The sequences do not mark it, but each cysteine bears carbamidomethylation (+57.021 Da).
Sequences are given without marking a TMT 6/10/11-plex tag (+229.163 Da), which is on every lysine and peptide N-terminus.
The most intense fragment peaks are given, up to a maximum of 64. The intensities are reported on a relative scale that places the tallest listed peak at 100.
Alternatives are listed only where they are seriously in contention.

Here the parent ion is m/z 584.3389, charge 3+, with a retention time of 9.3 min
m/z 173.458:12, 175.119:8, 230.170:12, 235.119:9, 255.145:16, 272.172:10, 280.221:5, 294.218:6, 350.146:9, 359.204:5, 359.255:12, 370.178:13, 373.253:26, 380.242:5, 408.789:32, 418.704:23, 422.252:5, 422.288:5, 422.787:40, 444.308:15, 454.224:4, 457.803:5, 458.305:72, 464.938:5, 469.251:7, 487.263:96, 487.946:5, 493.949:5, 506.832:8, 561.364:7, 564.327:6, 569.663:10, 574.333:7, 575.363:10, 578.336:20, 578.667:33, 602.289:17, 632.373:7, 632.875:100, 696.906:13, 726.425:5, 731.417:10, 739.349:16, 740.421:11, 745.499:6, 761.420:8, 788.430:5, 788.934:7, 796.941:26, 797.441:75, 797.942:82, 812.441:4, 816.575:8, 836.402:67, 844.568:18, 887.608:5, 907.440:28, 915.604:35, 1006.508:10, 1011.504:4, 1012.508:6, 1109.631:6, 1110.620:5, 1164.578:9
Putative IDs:
1. KGTVAPHDQSPR (confidence 99%)
Formula: C70[13C]8H129N21[15N]2O22 | Backbone bonds with an ion: 10 of 11 | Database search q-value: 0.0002 | Protein: Sodium/potassium-transporting ATPase subunit alpha-4 (ATP1A4, Q13733) | Location: 7-18 | Protein's organism: Homo sapiens
Peak annotations:
m/z 173.458:12 <?>, 175.119:8 <y1>, 230.170:12 <intact tag>, 235.119:9 <int(PH)>, 255.145:16 <y2-17>, 272.172:10 <y2>, 280.221:5 <?>, 294.218:6 <b1(2+)>, 350.146:9 <int(PHD)>, 359.204:5 <y3>, 359.255:12 <?>, 370.178:13 <y6(2+)>, 373.253:26 <b3(2+)>, 380.242:5 <?>, 408.789:32 <?>, 418.704:23 <y7(2+)>, 422.252:5 <?>, 422.288:5 <?>, 422.787:40 <b4(2+)>, 444.308:15 <?>, 454.224:4 <y8(2+)>, 457.803:5 <?>, 458.305:72 <b5(2+)>, 464.938:5 <?>, 469.251:7 <y4-18>, 487.263:96 <y4>, 487.946:5 <?>, 493.949:5 <?>, 506.832:8 <b6(2+)>, 561.364:7 <?>, 564.327:6 <?>, 569.663:10 <?>, 574.333:7 <?>, 575.363:10 <b7(2+)>, 578.336:20 <precursor-18(3+)>, 578.667:33 <precursor-17(3+)>, 602.289:17 <y5>, 632.373:7 <?>, 632.875:100 <b8(2+)>, 696.906:13 <b9(2+)>, 726.425:5 <?>, 731.417:10 <b10-18(2+)>, 739.349:16 <y6>, 740.421:11 <b10(2+)>, 745.499:6 <b3>, 761.420:8 <?>, 788.430:5 <?>, 788.934:7 <?>, 796.941:26 <?>, 797.441:75 <?>, 797.942:82 <?>, 812.441:4 <?>, 816.575:8 <a4>, 836.402:67 <y7>, 844.568:18 <b4>, 887.608:5 <a5>, 907.440:28 <y8>, 915.604:35 <b5>, 1006.508:10 <y9>, 1011.504:4 <?>, 1012.508:6 <?>, 1109.631:6 <?>, 1110.620:5 <?>, 1164.578:9 <y11>

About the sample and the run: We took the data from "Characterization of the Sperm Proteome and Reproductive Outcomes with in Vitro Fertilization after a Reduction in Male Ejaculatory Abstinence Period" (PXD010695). The sample is from Homo sapiens. The peptides come from proteins digested with trypsin. Mass spectrometer Orbitrap Fusion, fragmentation HCD.